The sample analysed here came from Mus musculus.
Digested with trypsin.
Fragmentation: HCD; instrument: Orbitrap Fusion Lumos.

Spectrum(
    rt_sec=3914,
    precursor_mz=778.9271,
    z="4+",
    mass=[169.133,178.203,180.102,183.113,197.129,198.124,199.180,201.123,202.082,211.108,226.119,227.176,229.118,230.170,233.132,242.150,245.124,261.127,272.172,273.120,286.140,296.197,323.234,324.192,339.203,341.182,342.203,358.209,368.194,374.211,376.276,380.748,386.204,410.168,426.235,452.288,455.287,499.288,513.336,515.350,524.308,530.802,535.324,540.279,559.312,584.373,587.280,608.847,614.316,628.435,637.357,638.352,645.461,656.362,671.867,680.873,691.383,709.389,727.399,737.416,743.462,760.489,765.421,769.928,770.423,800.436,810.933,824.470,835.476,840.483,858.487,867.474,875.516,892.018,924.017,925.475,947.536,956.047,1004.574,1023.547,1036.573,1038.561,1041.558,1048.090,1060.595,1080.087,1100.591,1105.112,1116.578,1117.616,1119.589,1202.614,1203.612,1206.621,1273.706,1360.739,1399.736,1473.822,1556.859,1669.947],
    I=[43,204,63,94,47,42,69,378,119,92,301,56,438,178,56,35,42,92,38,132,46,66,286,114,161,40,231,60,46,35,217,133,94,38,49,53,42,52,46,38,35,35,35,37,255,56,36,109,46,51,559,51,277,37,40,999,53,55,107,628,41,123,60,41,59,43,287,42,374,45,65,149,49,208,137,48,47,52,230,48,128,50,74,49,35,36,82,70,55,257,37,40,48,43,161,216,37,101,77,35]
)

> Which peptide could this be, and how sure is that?
1) EVILSGGAINSPQLLM(ox)LSGVGNADDLRK(tmt)	confident, 99%

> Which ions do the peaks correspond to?
198.124 (internal-PQ-CO), 199.180 (internal-IL-CO), 201.123 (a2), 202.082 (internal-NS), 211.108 (b2-H2O), 226.119 (internal-PQ), 227.176 (internal-IL), 229.118 (b2), 230.170 (cleaved tag), 233.132 (internal-LM(ox)-CO), 242.150 (internal-QL), 261.127 (internal-LM(ox)), 273.120 (internal-SGGA), 323.234 (y3²⁺), 324.192 (b3-H2O), 339.203 (internal-PQL), 342.203 (b3), 374.211 (internal-LLM(ox)), 376.276 (y1), 380.748 (y4²⁺), 386.204 (internal-AINS), 426.235 (internal-SPQL), 452.288 (internal-PQLL), 455.287 (b4), 515.350 (y2-NH3), 524.308 (b5-H2O), 530.802 (y7²⁺), 559.312 (y8²⁺), 608.847 (y9²⁺), 628.435 (y3-NH3), 637.357 (y10²⁺), 638.352 (b7-H2O), 645.461 (y3), 656.362 (b7), 671.867 (y11-H2O²⁺), 680.873 (y11²⁺), 691.383 (y17³⁺), 709.389 (b8-H2O), 727.399 (b8), 737.416 (y12²⁺), 743.462 (y4-NH3), 760.489 (y4), 810.933 (y13²⁺), 835.476 (y14-CH4SO²⁺), 840.483 (b9), 858.487 (y5-NH3), 867.474 (y14²⁺), 875.516 (y5), 892.018 (y15-CH4SO²⁺), 924.017 (y15²⁺), 1004.574 (y17-CH4SO²⁺), 1023.547 (b11-H2O), 1036.573 (y17²⁺), 1041.558 (b11), 1048.090 (y18-CH4SO²⁺), 1060.595 (y7), 1080.087 (y18²⁺), 1100.591 (y8-NH3), 1117.616 (y8), 1273.706 (y10), 1360.739 (y11), 1473.822 (y12), 1556.859 (prec²⁺), 1669.947 (y14-CH4SO)

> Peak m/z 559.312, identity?
At m/z 559.312 the ion is y8²⁺, which denotes the last 8 residues (GNADDLRK), charge 2+.

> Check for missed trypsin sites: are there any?
1, namely after R27.

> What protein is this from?
Choline dehydrogenase, mitochondrial (Chdh, Q8BJ64), residues 293 to 320.